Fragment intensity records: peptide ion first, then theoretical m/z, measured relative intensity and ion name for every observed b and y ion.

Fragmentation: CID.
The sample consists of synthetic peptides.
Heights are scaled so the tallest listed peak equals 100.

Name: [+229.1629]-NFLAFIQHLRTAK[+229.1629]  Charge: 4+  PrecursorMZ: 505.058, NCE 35
318.873 [8] [y6+++]
344.213 [5] [b1]
352.734 [10] [y4++]
361.559 [4] [y7+++]
376.276 [16] [y1]
399.254 [26] [y8+++]
409.276 [22] [y5++]
447.313 [5] [y2]
448.277 [81] [y9+++]
471.956 [36] [y10+++]
477.806 [81] [y6++]
491.282 [71] [b2]
524.307 [6] [b11+++]
541.835 [100] [y7++]
548.361 [11] [y3]
558.673 [1] [y12+++]
598.377 [69] [y8++]
600.840 [8] [b8++]
604.366 [28] [b3]
657.382 [5] [b9++]
671.911 [61] [y9++]
675.403 [57] [b4]
707.430 [54] [y10++]
763.972 [2] [y11++]
821.475 [2] [b12++]
822.471 [34] [b5]
935.555 [4] [b6]
1063.614 [2] [b7]

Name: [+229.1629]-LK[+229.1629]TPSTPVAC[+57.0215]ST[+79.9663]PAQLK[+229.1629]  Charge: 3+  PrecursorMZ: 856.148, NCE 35
343.254 [7] [b1]
344.731 [4] [y4++]
350.760 [2] [b2++]
376.276 [41] [y1]
393.258 [3] [y5++]
401.284 [3] [b3++]
489.360 [18] [y2]
493.326 [4] [b5++]
527.281 [4] [y7++]
543.850 [22] [b6++]
592.376 [5] [b7++]
607.296 [5] [y8++]
617.418 [15] [y3]
641.910 [21] [b8++]
642.815 [18] [y9++]
677.429 [37] [b9++]
688.456 [13] [y4]
692.349 [2] [y10++]
700.512 [14] [b2]
740.875 [13] [y11++]
757.444 [36] [b10++]
785.508 [100] [y5]
791.399 [11] [y12++]
801.560 [42] [b3]
834.915 [37] [y13++]
883.441 [2] [y14++]
891.467 [4] [b12++]
898.613 [4] [b4]
939.994 [5] [b13++]
966.522 [5] [y6]
975.512 [15] [b14++]
985.645 [3] [b5]
1039.542 [27] [b15++]
1053.554 [4] [y7]
1086.692 [17] [b6]
1096.083 [10] [b16++]
1112.594 [4] [y16++]
1183.745 [3] [b7]
1213.585 [6] [y8]
1282.813 [12] [b8]
1284.622 [5] [y9]
1353.851 [9] [b9]
1383.690 [2] [y10]
1480.743 [10] [y11]
1513.881 [3] [b10]

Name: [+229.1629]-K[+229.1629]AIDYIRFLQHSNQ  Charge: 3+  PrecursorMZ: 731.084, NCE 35
261.119 [2] [y2]
294.218 [5] [b1++]
329.736 [2] [b2++]
348.151 [2] [y3]
386.278 [5] [b3++]
443.792 [50] [b4++]
485.210 [9] [y4]
525.323 [9] [b5++]
571.807 [5] [y9++]
581.865 [9] [b6++]
587.428 [11] [b1]
613.269 [7] [y5]
653.339 [18] [y10++]
658.465 [18] [b2]
659.916 [20] [b7++]
710.852 [32] [y11++]
733.450 [2] [b8++]
767.394 [2] [y12++]
771.549 [5] [b3]
789.992 [30] [b9++]
802.913 [7] [y13++]
854.022 [100] [b10++]
873.421 [11] [y7]
886.576 [39] [b4]
922.551 [68] [b11++]
966.067 [20] [b12++]
1023.088 [18] [b13++]
1029.522 [5] [y8]
1305.670 [9] [y10]

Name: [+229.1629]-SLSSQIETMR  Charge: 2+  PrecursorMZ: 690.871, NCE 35
306.159 [7] [y2]
317.202 [26] [b1]
389.200 [4] [y6++]
407.207 [66] [y3]
430.286 [36] [b2]
517.318 [24] [b3]
536.250 [11] [y4]
604.350 [14] [b4]
649.334 [20] [y5]
732.409 [66] [b5]
777.392 [8] [y6]
845.493 [48] [b6]
864.424 [24] [y7]
951.456 [48] [y8]
974.536 [100] [b7]
1064.541 [33] [y9]
1075.583 [26] [b8]
1206.624 [29] [b9]

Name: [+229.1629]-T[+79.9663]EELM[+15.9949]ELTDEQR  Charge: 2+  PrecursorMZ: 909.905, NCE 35
303.178 [38] [y2]
411.184 [49] [b1]
432.220 [80] [y3]
445.714 [1] [y7++]
519.232 [3] [y8++]
540.227 [15] [b2]
547.247 [18] [y4]
575.774 [1] [y9++]
648.295 [35] [y5]
669.269 [47] [b3]
704.817 [7] [y11++]
761.379 [54] [y6]
782.353 [62] [b4]
890.421 [15] [y7]
929.389 [20] [b5]
1037.457 [29] [y8]
1058.432 [27] [b6]
1150.541 [36] [y9]
1171.516 [27] [b7]
1272.563 [6] [b8]
1279.583 [21] [y10]
1387.590 [47] [b9]
1408.626 [100] [y11]
1516.633 [21] [b10]
1644.691 [13] [b11]

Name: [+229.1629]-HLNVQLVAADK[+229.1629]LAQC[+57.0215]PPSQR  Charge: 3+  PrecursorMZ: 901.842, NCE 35
347.216 [2] [b4++]
367.229 [10] [b1]
390.210 [4] [y3]
411.245 [6] [b5++]
436.706 [2] [y7++]
467.787 [4] [b6++]
472.224 [2] [y8++]
480.313 [8] [b2]
487.262 [4] [y4]
517.321 [4] [b7++]
528.766 [2] [y9++]
584.315 [29] [y5]
588.359 [6] [b9++]
594.356 [12] [b3]
693.424 [12] [b4]
707.395 [100] [y10++]
744.346 [18] [y6]
764.909 [8] [y11++]
800.427 [22] [y12++]
821.483 [20] [b5]
824.501 [29] [b11++]
835.946 [24] [y13++]
872.404 [27] [y7]
881.043 [88] [b12++]
885.480 [18] [y14++]
916.562 [16] [b13++]
934.567 [12] [b6]
942.022 [14] [y15++]
943.441 [22] [y8]
980.591 [29] [b14++]
1006.051 [6] [y16++]
1033.636 [16] [b7]
1055.586 [14] [y17++]
1056.526 [22] [y9]
1060.606 [22] [b15++]
1104.673 [16] [b8]
1112.607 [29] [y18++]
1157.659 [4] [b17++]
1169.149 [47] [y19++]
1175.710 [8] [b9]
1201.175 [6] [b18++]
1265.204 [12] [b19++]
1290.737 [25] [b10]
1413.783 [6] [y10]
1528.810 [4] [y11]
1647.995 [8] [b11]
1670.885 [4] [y13]

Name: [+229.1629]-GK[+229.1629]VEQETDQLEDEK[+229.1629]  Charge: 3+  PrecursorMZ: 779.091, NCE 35
322.728 [1] [b2++]
372.263 [3] [b3++]
376.276 [12] [y1]
436.784 [14] [b4++]
500.813 [7] [b5++]
505.318 [37] [y2]
565.335 [17] [b6++]
615.858 [10] [b7++]
620.345 [20] [y3]
644.450 [2] [b2]
673.372 [100] [b8++]
732.357 [2] [y10++]
737.401 [67] [b9++]
743.518 [3] [b3]
749.388 [32] [y4]
793.943 [20] [b10++]
858.464 [27] [b11++]
862.472 [17] [y5]
872.561 [5] [b4]
915.978 [57] [b12++]
980.499 [15] [b13++]
990.531 [19] [y6]
1000.619 [3] [b5]
1105.557 [7] [y7]
1129.662 [3] [b6]
1206.605 [7] [y8]
1230.709 [1] [b7]
1335.648 [2] [y9]
1345.736 [4] [b8]
1463.706 [1] [y10]
1473.795 [1] [b9]

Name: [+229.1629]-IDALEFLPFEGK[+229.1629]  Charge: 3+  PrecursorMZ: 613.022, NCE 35
217.152 [3] [y2++]
343.254 [3] [b1]
376.276 [19] [y1]
403.734 [100] [y5++]
433.297 [43] [y2]
458.281 [10] [b2]
533.810 [2] [y7++]
562.340 [17] [y3]
598.332 [14] [y8++]
709.408 [6] [y4]
747.906 [1] [y11++]
771.445 [8] [b5]
806.461 [58] [y5]
918.513 [20] [b6]
919.545 [8] [y6]
1031.597 [64] [b7]
1066.613 [1] [y7]

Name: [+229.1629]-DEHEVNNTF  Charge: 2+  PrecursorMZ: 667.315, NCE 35
267.134 [2] [y2]
345.197 [7] [b1]
370.674 [9] [b4++]
381.177 [3] [y3]
420.208 [10] [b5++]
430.698 [2] [y7++]
474.240 [7] [b2]
477.230 [34] [b6++]
495.220 [6] [y4]
534.251 [81] [b7++]
584.775 [100] [b8++]
594.288 [13] [y5]
611.299 [15] [b3]
723.331 [5] [y6]
740.341 [22] [b4]
839.410 [45] [b5]
860.390 [2] [y7]
953.453 [17] [b6]
989.432 [3] [y8]
1067.495 [3] [b7]

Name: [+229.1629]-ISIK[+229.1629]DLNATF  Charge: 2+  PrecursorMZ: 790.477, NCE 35
343.254 [9] [b1]
430.286 [6] [b2]
508.331 [100] [b5++]
543.370 [4] [b3]
565.298 [16] [y5]
621.895 [75] [b7++]
657.413 [67] [b8++]
707.937 [37] [b9++]
900.628 [4] [b4]
1015.655 [8] [b5]
1037.583 [8] [y7]
1128.739 [3] [b6]
1150.667 [3] [y8]
1237.699 [18] [y9]
1242.782 [2] [b7]
1313.819 [1] [b8]

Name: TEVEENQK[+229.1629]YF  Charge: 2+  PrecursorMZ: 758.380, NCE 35
231.098 [6] [b2]
329.150 [15] [y2]
330.166 [10] [b3]
459.209 [6] [b4]
464.758 [2] [y5++]
529.279 [4] [y6++]
588.251 [10] [b5]
593.801 [12] [y7++]
594.309 [46] [b8++]
643.335 [33] [y8++]
675.841 [100] [b9++]
686.407 [31] [y3]
702.294 [12] [b6]
707.856 [6] [y9++]
814.466 [19] [y4]
830.353 [10] [b7]
928.509 [28] [y5]
1057.552 [21] [y6]
1186.594 [19] [y7]
1187.611 [38] [b8]
1285.663 [5] [y8]

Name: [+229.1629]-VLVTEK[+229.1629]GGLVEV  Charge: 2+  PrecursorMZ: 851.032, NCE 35
329.239 [11] [b1]
442.323 [13] [b2]
541.391 [11] [b3]
564.873 [13] [b6++]
593.384 [5] [b7++]
621.895 [22] [b8++]
642.439 [4] [b4]
678.437 [58] [b9++]
727.971 [85] [b10++]
771.481 [9] [b5]
792.492 [100] [b11++]
930.582 [10] [y7]
1059.625 [5] [y8]
1128.739 [3] [b6]
1160.672 [17] [y9]
1259.741 [10] [y10]
1355.866 [2] [b9]
1372.825 [13] [y11]

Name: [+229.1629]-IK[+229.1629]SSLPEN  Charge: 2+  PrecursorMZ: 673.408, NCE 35
262.103 [2] [y2]
343.254 [10] [b1]
359.156 [43] [y3]
437.792 [37] [b4++]
472.240 [7] [y4]
494.334 [84] [b5++]
542.860 [12] [b6++]
559.272 [3] [y5]
607.381 [95] [b7++]
646.304 [6] [y6]
700.512 [9] [b2]
787.544 [5] [b3]
874.576 [16] [b4]
987.660 [100] [b5]
1003.562 [7] [y7]

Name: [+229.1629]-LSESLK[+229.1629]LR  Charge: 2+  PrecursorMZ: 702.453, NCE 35
288.203 [4] [y2]
343.254 [34] [b1]
423.292 [18] [y5++]
430.286 [18] [b2]
487.813 [6] [y6++]
531.329 [20] [y7++]
558.855 [25] [b6++]
559.329 [66] [b3]
615.397 [74] [b7++]
645.461 [16] [y3]
646.361 [20] [b4]
758.545 [12] [y4]
759.445 [12] [b5]
845.577 [69] [y5]
974.620 [24] [y6]
1061.652 [100] [y7]
1116.703 [24] [b6]
1229.787 [49] [b7]